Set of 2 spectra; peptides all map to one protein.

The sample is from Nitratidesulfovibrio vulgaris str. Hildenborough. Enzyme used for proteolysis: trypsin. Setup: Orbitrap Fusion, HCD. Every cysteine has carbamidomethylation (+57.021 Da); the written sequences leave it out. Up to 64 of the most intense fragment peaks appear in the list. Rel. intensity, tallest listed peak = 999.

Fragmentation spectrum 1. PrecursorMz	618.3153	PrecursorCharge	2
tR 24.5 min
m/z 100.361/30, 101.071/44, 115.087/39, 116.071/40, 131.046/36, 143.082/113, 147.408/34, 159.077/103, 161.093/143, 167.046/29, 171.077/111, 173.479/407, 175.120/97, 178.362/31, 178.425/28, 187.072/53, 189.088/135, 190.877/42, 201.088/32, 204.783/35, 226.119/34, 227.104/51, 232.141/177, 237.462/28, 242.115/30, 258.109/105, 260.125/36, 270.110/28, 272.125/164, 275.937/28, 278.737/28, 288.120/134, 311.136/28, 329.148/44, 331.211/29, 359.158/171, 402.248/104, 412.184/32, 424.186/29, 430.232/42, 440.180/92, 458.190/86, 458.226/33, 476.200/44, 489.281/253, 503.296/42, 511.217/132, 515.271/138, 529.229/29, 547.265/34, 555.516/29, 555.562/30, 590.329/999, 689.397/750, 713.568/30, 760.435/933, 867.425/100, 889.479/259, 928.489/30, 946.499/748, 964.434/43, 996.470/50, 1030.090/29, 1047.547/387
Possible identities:
#1 STTGEAVTSAVGR [near certain, 99%]
Peak labels: 159.077 internal TG | 161.093 a_2 | 171.077 b_2-H2O | 175.120 y_1 | 187.072 internal GE | 189.088 b_2 | 201.088 internal EA | 232.141 y_2 | 242.115 internal TTG-H2O | 258.109 internal GEA | 260.125 internal TTG | 270.110 internal TGE-H2O | 272.125 b_3-H2O | 288.120 internal TGE | 329.148 b_4-H2O | 331.211 y_3 | 359.158 internal TGEA | 402.248 y_4 | 458.190 b_5-H2O | 476.200 b_5 | 489.281 y_5 | 515.271 y_11-H2O++ | 529.229 b_6-H2O | 590.329 y_6 | 689.397 y_7 | 760.435 y_8 | 889.479 y_9 | 928.489 y_10-H2O | 946.499 y_10 | 1047.547 y_11

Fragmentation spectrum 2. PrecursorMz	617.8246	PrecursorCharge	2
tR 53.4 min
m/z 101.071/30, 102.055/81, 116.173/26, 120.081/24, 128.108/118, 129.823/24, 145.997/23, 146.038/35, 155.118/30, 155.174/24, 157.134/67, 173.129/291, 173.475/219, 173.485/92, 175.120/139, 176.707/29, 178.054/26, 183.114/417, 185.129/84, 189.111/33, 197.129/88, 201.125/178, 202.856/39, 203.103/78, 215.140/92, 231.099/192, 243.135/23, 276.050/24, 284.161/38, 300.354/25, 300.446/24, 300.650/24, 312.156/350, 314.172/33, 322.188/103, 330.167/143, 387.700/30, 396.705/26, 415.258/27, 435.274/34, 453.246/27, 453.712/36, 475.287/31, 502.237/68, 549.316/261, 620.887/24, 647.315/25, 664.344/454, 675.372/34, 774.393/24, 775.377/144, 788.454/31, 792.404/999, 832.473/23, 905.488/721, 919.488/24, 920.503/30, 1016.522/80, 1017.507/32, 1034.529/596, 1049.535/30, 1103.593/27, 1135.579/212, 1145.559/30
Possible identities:
#1 VTEIQDNLFR [near certain, 99%]
Peak labels: 101.071 imm(Q) | 102.055 imm(E) | 120.081 imm(F) | 173.129 a_2 | 175.120 y_1 | 183.114 b_2-H2O | 201.125 b_2 | 203.103 internal TE-CO | 215.140 internal EI-CO | 231.099 internal TE | 243.135 internal EI | 312.156 b_3-H2O | 322.188 y_2 | 330.167 b_3 | 387.700 y_6-H2O++ | 396.705 y_6++ | 435.274 y_3 | 453.246 y_7++ | 549.316 y_4 | 647.315 y_5-NH3 | 664.344 y_5 | 774.393 y_6-H2O | 775.377 y_6-NH3 | 792.404 y_6 | 905.488 y_7 | 1016.522 y_8-H2O | 1017.507 y_8-NH3 | 1034.529 y_8 | 1135.579 y_9

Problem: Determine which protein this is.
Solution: Methyl-accepting chemotaxis protein (DVU_1857, Q72AY3).

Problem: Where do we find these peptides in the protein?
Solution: STTGEAVTSAVGR (167-179), VTEIQDNLFR (238-247).

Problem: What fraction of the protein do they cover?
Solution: Sequence coverage: 23/695 residues, 3%.